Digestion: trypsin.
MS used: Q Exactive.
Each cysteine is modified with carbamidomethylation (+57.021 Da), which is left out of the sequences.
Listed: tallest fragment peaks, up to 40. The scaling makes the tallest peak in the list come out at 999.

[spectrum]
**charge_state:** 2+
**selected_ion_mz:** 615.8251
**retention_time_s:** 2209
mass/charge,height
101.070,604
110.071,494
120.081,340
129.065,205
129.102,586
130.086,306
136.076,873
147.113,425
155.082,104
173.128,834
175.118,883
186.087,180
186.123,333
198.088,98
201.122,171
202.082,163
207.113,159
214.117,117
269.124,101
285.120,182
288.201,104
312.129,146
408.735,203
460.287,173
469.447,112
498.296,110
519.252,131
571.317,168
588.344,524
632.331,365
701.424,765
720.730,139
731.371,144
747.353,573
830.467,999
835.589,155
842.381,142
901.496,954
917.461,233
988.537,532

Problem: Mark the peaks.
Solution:
* 175.118 = y1 +R
* 288.201 = y2 +I
* 460.287 = y4 +TA
* 588.344 = y5 +Q
* 701.424 = y6 +L
* 830.467 = y7 +E
* 901.496 = y8 +A
* 988.537 = y9 +S
* 129.065 = b2 +GA
* 571.317 = y5-17
* 312.129 = b4-18
* 101.070 = a2
* 186.087 = internal-AN
* 202.082 = internal-NS

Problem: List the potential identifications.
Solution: GANSAELQTAIR [0.99]

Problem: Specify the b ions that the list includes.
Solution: b2.

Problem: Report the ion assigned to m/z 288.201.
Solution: It is y2 at m/z 288.201: the last 2 residues (IR), charge 1+.

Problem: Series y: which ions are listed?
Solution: y1, y2, y4, y5, y6, y7, y8 and y9.

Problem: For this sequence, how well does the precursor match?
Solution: Against the calculated m/z of 615.8255, the error is -0.6 ppm.